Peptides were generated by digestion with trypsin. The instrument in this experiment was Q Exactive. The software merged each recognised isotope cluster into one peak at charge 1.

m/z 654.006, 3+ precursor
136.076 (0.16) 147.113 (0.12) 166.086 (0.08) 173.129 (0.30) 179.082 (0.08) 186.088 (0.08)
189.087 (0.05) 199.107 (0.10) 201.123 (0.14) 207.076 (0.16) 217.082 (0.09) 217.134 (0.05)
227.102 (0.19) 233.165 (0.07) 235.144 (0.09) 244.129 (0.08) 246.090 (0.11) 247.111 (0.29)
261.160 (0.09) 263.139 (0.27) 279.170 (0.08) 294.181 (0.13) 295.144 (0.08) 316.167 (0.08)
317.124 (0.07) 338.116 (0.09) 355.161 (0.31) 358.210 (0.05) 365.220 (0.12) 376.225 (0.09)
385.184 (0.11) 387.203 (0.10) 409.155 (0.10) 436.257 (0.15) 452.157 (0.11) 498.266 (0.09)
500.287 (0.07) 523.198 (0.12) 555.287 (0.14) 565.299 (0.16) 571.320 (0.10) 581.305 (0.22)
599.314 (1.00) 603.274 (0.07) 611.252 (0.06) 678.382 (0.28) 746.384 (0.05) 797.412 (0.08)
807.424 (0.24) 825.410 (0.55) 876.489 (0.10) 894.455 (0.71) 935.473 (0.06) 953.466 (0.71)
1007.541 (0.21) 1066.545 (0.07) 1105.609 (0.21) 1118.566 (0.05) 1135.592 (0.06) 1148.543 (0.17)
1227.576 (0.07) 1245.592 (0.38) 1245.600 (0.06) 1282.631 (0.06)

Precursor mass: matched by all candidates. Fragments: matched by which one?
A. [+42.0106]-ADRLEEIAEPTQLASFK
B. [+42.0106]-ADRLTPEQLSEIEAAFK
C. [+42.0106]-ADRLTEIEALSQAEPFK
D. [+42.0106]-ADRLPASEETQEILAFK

It's B: [+42.0106]-ADRLTPEQLSEIEAAFK.

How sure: 99%
Assignments:
147.113 → y1
173.129 → internal LS-CO
189.087 → internal SE-CO
199.107 → internal TP
201.123 → internal LS
217.082 → internal SE
227.102 → internal PE
294.181 → y2
355.161 → internal PEQ
365.220 → y3
385.184 → b3
436.257 → y4
498.266 → b4
565.299 → y5
571.320 → a5
581.305 → b5-H2O
599.314 → b5
678.382 → y6
797.412 → a7
807.424 → y7
825.410 → b7
894.455 → y8
953.466 → b8
1007.541 → y9
1066.545 → b9
1118.566 → y10-NH3
1135.592 → y10
1282.631 → b11